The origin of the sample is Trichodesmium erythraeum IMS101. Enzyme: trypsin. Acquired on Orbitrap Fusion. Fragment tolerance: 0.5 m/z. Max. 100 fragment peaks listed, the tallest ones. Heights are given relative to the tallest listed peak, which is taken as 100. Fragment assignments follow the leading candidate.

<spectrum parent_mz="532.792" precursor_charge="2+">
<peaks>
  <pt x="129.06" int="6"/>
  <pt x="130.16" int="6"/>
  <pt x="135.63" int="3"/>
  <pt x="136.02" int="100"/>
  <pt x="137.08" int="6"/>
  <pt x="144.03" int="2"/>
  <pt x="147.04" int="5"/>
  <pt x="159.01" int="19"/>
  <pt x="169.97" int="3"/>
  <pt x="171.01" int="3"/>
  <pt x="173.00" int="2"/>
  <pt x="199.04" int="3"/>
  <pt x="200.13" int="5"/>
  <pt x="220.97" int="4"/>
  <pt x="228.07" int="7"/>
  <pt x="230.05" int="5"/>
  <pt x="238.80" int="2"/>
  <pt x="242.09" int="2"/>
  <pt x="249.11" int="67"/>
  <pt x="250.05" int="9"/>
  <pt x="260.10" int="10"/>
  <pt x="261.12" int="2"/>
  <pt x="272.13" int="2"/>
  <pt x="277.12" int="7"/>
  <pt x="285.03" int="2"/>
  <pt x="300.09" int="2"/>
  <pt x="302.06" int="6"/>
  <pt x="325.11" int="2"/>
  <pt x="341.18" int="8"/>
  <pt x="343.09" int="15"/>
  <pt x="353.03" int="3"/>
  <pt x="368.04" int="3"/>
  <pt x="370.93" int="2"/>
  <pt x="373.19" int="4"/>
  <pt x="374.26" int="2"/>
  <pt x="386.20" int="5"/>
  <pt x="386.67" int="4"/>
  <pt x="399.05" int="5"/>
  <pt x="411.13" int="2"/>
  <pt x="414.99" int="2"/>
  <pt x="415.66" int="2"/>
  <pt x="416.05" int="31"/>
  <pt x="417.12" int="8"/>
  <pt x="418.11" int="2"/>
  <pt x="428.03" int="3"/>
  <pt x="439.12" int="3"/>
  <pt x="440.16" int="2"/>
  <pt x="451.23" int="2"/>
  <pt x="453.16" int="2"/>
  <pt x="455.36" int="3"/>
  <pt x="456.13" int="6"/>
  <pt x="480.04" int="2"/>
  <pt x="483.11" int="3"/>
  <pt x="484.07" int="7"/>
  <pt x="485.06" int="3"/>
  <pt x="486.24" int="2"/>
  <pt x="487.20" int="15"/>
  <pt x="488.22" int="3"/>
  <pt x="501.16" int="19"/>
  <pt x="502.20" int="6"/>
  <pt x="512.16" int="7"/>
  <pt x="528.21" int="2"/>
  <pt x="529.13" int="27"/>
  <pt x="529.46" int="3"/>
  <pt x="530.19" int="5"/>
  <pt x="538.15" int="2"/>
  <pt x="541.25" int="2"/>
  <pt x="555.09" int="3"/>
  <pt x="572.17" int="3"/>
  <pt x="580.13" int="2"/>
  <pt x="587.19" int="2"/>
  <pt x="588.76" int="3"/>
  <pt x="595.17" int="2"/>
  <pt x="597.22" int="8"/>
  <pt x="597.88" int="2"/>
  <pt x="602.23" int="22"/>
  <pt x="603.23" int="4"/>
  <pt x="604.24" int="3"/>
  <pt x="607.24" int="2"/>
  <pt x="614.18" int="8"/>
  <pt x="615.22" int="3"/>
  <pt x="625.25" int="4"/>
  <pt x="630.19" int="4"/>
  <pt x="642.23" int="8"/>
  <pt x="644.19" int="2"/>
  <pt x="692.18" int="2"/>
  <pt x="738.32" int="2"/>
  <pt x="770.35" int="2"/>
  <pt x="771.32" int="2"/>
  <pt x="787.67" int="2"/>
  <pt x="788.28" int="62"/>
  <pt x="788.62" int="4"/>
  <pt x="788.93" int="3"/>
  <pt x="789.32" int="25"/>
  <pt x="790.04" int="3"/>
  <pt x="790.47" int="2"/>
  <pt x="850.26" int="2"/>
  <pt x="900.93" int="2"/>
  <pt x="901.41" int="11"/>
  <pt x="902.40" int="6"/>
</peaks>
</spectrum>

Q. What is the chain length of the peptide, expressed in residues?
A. 8 residues long.

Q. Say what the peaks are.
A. 147.04 [y1], 159.01 [imm(W)], 249.11 [a2], 260.10 [y2], 277.12 [b2], 373.19 [y3], 487.20 [y4], 488.22 [y4 isotope], 602.23 [y5], 603.23 [y5 isotope], 692.18 [b5], 770.35 [y6-H2O], 788.28 [y6], 901.41 [y7], 902.40 [y7 isotope]

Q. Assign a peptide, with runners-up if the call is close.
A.
  YLWDNLIK (99%)

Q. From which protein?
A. Aminotransferase, class V (Tery_0185, Q119Z8), residues 311 to 318.

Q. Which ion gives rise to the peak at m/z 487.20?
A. The ion y4 gives the peak at m/z 487.20; it corresponds to the last 4 residues (NLIK), charge 1+.

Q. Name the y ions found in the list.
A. y1, y2, y3, y4, y5, y6 and y7.

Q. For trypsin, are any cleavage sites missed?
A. There are none.